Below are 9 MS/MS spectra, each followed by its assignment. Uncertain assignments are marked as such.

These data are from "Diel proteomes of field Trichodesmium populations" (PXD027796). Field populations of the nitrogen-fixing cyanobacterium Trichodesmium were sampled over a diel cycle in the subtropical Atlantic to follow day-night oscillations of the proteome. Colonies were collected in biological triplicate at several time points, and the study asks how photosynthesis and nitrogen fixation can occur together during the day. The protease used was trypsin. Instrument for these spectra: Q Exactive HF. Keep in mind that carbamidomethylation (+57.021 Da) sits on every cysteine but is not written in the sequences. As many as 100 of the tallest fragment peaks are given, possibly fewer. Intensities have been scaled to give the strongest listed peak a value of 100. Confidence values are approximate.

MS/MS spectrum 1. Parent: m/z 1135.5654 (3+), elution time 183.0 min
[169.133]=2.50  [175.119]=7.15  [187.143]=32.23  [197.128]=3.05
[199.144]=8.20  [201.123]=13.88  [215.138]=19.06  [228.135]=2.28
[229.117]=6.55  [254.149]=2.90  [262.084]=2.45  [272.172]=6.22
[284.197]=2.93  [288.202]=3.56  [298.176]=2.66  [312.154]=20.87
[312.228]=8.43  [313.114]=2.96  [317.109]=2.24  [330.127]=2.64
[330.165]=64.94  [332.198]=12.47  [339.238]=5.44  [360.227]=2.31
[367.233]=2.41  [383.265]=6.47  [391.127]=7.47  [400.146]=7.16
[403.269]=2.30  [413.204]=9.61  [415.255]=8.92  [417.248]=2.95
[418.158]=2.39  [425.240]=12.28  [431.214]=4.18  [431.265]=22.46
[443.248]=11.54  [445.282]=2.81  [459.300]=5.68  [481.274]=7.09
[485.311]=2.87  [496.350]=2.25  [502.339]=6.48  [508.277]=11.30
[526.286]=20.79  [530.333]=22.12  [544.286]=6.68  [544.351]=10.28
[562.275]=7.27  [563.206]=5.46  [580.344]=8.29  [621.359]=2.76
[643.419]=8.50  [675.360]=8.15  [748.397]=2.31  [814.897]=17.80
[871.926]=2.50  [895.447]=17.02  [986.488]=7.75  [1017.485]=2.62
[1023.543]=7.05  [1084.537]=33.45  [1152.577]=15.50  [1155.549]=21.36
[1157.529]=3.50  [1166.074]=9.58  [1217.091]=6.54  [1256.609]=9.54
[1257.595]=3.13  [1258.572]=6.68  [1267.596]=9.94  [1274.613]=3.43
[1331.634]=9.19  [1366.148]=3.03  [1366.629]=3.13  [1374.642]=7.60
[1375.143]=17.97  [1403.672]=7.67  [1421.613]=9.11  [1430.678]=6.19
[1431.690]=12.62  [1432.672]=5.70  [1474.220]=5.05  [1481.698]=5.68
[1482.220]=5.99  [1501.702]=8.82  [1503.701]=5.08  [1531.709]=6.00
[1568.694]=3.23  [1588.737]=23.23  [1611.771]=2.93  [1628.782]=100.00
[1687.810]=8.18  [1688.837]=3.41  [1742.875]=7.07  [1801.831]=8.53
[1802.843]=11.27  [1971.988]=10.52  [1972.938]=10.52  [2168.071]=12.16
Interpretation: not identified

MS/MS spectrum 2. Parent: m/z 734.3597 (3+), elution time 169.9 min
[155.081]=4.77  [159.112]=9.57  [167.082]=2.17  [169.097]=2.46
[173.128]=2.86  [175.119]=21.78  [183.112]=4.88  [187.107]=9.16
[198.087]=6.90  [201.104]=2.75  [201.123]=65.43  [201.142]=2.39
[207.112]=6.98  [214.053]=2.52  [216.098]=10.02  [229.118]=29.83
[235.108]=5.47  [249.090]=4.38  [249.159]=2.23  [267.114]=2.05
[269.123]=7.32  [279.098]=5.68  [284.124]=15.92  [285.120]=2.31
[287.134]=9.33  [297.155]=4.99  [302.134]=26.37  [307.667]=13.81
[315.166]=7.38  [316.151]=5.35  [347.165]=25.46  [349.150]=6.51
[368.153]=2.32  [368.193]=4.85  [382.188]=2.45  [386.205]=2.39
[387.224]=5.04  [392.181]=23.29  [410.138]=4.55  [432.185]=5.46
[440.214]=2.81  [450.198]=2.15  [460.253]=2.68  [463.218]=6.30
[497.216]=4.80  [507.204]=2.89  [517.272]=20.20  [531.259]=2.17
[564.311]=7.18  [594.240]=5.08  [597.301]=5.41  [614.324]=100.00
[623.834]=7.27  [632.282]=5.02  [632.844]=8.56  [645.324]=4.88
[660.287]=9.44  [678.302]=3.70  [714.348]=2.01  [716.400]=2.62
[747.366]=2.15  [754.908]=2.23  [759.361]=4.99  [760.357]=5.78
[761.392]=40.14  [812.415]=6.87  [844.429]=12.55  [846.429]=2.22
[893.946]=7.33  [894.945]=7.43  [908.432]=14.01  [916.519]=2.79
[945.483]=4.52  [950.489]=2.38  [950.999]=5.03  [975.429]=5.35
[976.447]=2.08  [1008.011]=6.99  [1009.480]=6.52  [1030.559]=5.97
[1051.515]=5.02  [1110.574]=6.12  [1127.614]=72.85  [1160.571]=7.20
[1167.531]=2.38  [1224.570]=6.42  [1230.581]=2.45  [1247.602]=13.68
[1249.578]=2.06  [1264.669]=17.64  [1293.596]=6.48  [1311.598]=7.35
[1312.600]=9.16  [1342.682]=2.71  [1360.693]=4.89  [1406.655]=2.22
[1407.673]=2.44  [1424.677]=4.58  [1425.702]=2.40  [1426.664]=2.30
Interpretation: DLYSN(deam)IVLSGGSTMFPGIGDR selected as M+1
How sure: 90%
Mods: deamidation on N5
Molecular formula: C96H150N24O33S
Theoretical neutral mass: 2199.0518 Da
What each peak is: y1 (175.119); a2 (201.123); b2 (229.118); y6²⁺ (307.667); LSGG internal (315.166); SN(deam)I internal (316.151); y3 (347.165); b3 (392.181); PGIGD internal (440.214); y4 (460.253); y5 (517.272); b5 (594.240); y6-NH3 (597.301); y6 (614.324); y15²⁺ (747.366); y7 (761.392); y9-NH3 (976.447)

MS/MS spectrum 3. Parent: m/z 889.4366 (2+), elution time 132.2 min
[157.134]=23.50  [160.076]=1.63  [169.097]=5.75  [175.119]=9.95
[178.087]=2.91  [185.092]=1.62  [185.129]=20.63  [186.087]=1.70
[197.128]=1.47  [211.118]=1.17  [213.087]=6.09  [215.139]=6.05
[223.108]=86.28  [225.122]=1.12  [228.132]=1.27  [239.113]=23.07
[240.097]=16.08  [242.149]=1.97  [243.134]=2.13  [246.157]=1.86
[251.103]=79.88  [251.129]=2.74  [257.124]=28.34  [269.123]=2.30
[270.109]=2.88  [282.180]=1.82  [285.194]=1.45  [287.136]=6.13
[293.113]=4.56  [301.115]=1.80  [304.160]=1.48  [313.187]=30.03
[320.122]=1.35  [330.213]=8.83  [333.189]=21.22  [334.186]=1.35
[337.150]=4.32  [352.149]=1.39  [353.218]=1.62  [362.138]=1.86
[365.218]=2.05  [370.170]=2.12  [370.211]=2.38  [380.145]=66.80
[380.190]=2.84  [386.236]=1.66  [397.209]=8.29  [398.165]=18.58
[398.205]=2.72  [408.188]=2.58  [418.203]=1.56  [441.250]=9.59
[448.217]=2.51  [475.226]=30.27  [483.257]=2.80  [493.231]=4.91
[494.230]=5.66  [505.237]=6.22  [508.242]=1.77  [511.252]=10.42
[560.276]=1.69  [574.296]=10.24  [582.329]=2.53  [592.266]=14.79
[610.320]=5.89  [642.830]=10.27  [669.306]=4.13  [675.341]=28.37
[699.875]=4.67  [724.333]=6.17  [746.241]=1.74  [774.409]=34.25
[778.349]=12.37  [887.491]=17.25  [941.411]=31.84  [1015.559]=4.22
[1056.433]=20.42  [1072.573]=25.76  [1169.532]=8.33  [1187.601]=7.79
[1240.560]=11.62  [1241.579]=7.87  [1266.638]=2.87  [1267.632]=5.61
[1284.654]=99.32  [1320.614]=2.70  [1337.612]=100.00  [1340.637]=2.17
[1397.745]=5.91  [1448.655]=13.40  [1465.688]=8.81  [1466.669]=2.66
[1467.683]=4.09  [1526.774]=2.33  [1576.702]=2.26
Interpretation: SYELPDGQVISIGNER selected as M+1
How sure: 80%
Close rivals: SYELPDGQVVTIGNER selected as M+1 (confidence 5%); something unlisted (confidence 15%)
The fragments do not clearly separate these candidates.
What each peak is (best match): y1 (175.119); PD-CO internal (185.092); GQ internal (186.087); PD internal (213.087); EL-CO internal (215.139); a2 (223.108); EL-H2O internal (225.122); QV internal (228.132); EL internal (243.134); b2 (251.103); PDG internal (270.109); y2-NH3 (287.136); YE internal (293.113); DGQ internal (301.115); y2 (304.160); a3 (352.149); b3-H2O (362.138); b3 (380.145); PDGQ internal (398.165); y3 (418.203); y4 (475.226); b4 (493.231); PDGQVI internal (610.320); y12²⁺ (642.830); y6 (675.341); y8 (887.491); y9 (1015.559); y10 (1072.573); y11 (1187.601); y12-H2O (1266.638); y12-NH3 (1267.632); y12 (1284.654); y13 (1397.745); y14 (1526.774)

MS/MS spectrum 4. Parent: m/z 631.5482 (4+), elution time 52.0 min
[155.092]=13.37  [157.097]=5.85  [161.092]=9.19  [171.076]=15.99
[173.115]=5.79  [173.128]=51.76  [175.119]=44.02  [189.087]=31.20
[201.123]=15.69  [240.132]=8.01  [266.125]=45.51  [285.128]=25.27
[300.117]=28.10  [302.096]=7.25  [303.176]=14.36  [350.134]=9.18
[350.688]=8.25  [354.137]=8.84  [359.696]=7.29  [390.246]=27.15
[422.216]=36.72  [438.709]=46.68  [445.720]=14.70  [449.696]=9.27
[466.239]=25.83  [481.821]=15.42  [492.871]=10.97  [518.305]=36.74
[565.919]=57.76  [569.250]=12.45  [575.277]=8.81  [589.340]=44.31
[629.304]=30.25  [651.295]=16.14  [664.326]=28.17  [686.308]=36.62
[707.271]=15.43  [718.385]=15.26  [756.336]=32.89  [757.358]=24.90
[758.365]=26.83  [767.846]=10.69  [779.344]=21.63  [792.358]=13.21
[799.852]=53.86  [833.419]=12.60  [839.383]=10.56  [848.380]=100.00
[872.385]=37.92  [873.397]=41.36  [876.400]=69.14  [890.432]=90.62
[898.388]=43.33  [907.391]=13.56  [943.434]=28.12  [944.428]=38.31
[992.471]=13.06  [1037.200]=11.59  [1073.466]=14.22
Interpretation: HQGVM(ox)VGMGQKDSYVGDEAQSKR
How sure: 90%
Mods: oxidation on M5
Molecular formula: C103H167N33O37S2
Theoretical neutral mass: 2522.1642 Da
Precursor mass error: -0.2 ppm
What each peak is: y1 (175.119); y6³⁺ (240.132); b2 (266.125); b5²⁺ (285.128); GDE internal (302.096); y6-H2O²⁺ (350.688); y6²⁺ (359.696); y3 (390.246); b4 (422.216); y8²⁺ (445.720); y4 (518.305); b5 (569.250); y5 (589.340); b6-NH3 (651.295); b13²⁺ (686.308); y6 (718.385); b14²⁺ (767.846); y7 (833.419); y8-NH3 (873.397); y8 (890.432)

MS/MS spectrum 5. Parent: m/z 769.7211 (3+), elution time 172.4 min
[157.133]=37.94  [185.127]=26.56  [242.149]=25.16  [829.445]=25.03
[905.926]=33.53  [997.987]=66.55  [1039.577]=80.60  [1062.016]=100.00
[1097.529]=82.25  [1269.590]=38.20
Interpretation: IAGAALDVYENEPLEVESPLR with a sodium ion in place of a proton (+21.982 Da); the site is not settled
How sure: 40%
Close rivals: something unlisted (confidence 60%)
What each peak is: a2 (157.133); b2 (185.127); b3 (242.149); y7 (829.445); y15²⁺ (905.926); y17²⁺ (997.987); y9 (1039.577); y19²⁺ (1062.016); y20²⁺ (1097.529)

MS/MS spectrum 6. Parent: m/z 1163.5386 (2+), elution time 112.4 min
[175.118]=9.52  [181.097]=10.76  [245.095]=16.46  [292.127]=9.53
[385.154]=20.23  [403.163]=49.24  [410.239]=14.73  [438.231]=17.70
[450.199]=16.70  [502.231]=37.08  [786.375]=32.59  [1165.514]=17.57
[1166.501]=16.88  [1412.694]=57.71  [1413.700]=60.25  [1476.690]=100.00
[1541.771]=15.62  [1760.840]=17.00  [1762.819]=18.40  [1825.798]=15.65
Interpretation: M(ox)PSAVGYQPTLGTEM(ox)GELQER
How sure: 35%
Close rivals: something unlisted (confidence 65%)
What each peak is: y1 (175.118); b2-CH4SO (181.097); b2 (245.095); YQ internal (292.127); b4-H2O (385.154); b4 (403.163); b5-CH4SO (438.231); b5 (502.231); b8-CH4SO (786.375); y10 (1165.514); y13-CH4SO (1412.694); y13-CH4SO iso1 (1413.700); y13 (1476.690); y16-CH4SO (1760.840)

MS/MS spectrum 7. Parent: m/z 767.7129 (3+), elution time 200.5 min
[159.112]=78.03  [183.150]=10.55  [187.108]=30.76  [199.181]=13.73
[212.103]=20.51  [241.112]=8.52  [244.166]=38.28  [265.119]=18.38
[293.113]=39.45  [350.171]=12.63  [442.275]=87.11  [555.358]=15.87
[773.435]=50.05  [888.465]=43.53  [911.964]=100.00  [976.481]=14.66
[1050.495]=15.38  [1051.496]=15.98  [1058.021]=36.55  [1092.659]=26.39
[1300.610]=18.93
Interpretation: SVYEPMQTGITAIDSMIPIGR plus a sodium ion in place of a proton (+21.982 Da), site not determined
How sure: 40%
Close rivals: something unlisted (confidence 60%)
What each peak is: a2 (159.112); b2 (187.108); b3 (350.171); y4 (442.275); y5 (555.358); y7 (773.435); y8 (888.465); y18²⁺ (976.481); y19²⁺ (1058.021); b12 (1300.610)

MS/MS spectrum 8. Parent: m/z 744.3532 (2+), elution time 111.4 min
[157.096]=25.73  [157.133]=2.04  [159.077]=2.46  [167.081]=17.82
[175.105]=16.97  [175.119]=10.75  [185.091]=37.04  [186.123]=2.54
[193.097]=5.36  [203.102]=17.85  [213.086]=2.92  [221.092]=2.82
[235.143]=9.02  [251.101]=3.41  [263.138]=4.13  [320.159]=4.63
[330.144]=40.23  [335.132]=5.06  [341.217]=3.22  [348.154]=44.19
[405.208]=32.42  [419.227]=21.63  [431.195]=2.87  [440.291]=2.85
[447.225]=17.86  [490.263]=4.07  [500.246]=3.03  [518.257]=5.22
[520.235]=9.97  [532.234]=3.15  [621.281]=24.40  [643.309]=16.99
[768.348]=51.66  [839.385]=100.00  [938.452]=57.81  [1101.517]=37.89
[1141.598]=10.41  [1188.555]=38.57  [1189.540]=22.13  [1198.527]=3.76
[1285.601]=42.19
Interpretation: unknown

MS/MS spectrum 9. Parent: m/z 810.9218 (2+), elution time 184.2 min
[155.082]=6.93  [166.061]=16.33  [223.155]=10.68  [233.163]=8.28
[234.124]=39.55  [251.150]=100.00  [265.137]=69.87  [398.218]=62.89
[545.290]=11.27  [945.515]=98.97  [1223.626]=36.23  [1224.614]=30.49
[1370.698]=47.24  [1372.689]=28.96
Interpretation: unidentified